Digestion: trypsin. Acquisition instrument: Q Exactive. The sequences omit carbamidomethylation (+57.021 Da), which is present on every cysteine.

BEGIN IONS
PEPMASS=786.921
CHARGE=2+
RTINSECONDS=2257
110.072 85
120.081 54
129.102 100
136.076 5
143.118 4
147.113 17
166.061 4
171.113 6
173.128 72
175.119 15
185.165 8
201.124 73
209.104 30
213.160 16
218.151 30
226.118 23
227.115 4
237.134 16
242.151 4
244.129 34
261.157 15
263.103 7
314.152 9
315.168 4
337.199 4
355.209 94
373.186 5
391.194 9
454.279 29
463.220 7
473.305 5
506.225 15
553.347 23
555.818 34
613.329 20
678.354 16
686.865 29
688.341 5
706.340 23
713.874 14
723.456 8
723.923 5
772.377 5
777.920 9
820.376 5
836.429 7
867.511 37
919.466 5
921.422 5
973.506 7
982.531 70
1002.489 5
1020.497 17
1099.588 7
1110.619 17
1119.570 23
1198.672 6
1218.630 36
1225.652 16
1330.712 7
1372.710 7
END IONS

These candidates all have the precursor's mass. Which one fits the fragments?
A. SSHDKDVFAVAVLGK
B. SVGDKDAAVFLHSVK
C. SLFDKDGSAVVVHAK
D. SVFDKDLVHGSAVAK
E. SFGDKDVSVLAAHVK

Candidate C. Matches (b and y ions) = 2 for A, 3 for B, 23 for C, 4 for D and 4 for E.

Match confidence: 0.99
Fragment annotation: 110.072 = H immonium; 120.081 = F immonium; 129.102 = y(1)-H2O; 143.118 = internal AV-CO; 147.113 = y(1); 171.113 = internal AV; 173.128 = a(2); 201.124 = b(2); 209.104 = internal HA; 218.151 = y(2); 237.134 = internal VH; 244.129 = internal DK; 263.103 = internal FD; 315.168 = internal GSAV; 337.199 = y(3)-H2O; 355.209 = y(3); 373.186 = b(7)-H2O²⁺; 454.279 = y(4); 463.220 = b(4); 506.225 = internal FDKD; 553.347 = y(5); 555.818 = y(11)²⁺; 613.329 = y(12)²⁺; 678.354 = b(13)²⁺; 686.865 = y(13)²⁺; 688.341 = b(6)-H2O; 706.340 = b(6); 713.874 = b(14)²⁺; 723.456 = y(7); 777.920 = prec-H2O²⁺; 867.511 = y(9); 921.422 = b(9); 982.531 = y(10); 1002.489 = b(10)-H2O; 1020.497 = b(10); 1110.619 = y(11); 1119.570 = b(11); 1218.630 = b(12); 1225.652 = y(12); 1372.710 = y(13)